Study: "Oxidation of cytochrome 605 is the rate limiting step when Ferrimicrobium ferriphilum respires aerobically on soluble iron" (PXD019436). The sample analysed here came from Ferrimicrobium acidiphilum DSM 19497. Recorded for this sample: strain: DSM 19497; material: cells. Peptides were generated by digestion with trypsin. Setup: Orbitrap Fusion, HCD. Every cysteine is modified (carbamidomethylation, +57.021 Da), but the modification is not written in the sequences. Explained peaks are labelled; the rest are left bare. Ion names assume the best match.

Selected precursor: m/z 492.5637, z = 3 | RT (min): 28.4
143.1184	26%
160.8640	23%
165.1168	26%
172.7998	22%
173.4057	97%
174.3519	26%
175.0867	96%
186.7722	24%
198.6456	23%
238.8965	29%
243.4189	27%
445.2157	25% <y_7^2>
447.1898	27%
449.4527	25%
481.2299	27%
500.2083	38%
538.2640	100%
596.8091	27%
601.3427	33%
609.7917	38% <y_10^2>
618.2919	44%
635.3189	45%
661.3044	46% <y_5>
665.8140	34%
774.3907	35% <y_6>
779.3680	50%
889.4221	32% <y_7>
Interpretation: GAETDLDLGHYER
Confidence in the match: 90%
Molecular formula: C62H94N18O24
Calculated monoisotopic mass: 1474.6688 Da
Share of listed intensity explained: 17%
Cleavages seen: 4 of 12
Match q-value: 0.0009
Protein match: CTP synthase (pyrG, A0A0D8FXI0)
Location: 65-77
Organism: Ferrimicrobium acidiphilum
Measured neutral mass: 1474.669 Da
Peptide ends: one end was not made by the enzyme
Stretches of unproven order: G1-E3, T4-L6, G9-R13